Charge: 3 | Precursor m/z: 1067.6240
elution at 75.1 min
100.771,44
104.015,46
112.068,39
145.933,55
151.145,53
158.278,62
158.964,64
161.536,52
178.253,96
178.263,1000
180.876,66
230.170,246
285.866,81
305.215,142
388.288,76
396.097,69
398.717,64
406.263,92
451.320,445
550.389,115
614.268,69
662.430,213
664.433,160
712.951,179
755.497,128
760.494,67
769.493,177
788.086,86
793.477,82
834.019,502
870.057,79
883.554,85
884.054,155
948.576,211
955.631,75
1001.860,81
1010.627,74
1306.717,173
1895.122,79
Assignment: [TMTpro]-TLTGK[TMTpro]TITLEVEPSDTIENVK[TMTpro] (0.99)
Modifications: a TMTpro tag on the N-terminus, a TMTpro tag on K5 and a TMTpro tag on K21
Chemical formula: C123[13C]21H245N27[15N]6O46
Precursor error: +4.0 ppm
Explained intensity: 48%
Neutral mass: 3199.850 Da
Order taken from the database: L2-I7, P13-I17
Explained peaks:
100.771,44 none
104.015,46 none
112.068,39 none
145.933,55 none
151.145,53 none
158.278,62 none
158.964,64 none
161.536,52 none
178.253,96 none
178.263,1000 none
180.876,66 none
230.170,246 none
285.866,81 none
305.215,142 tag ion
388.288,76 none
396.097,69 none
398.717,64 none
406.263,92 b1+
451.320,445 y1+
550.389,115 y2+
614.268,69 none
662.430,213 b7++
664.433,160 y3+
712.951,179 b8++
755.497,128 none
760.494,67 b9-H2O++
769.493,177 b9++
788.086,86 none
793.477,82 y4+
834.019,502 b10++
870.057,79 none
883.554,85 b11++
884.054,155 b11++ iso1
948.576,211 none
955.631,75 none
1001.860,81 none
1010.627,74 none
1306.717,173 y9+
1895.122,79 b12+

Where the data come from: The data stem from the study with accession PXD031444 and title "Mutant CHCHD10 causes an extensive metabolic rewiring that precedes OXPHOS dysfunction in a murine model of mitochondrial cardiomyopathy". The sample is from Mus musculus. Conditions of this sample: material: heart. Digestion of the proteins employed trypsin. Fragmentation by HCD; spectra measured on Orbitrap Fusion Lumos.